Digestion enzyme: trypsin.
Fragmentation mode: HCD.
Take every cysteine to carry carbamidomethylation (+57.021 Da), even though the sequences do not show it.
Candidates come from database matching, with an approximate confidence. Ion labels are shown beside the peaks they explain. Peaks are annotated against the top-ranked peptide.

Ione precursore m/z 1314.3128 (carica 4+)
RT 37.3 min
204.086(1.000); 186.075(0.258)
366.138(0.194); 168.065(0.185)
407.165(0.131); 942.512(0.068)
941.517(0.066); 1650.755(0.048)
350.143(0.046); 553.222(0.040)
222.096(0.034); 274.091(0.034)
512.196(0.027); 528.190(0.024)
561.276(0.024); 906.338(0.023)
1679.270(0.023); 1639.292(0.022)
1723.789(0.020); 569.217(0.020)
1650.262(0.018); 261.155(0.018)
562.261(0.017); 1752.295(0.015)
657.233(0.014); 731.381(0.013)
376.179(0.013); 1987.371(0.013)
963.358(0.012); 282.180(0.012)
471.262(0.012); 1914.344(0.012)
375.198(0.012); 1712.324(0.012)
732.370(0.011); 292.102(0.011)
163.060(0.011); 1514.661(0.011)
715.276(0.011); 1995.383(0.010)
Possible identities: unidentified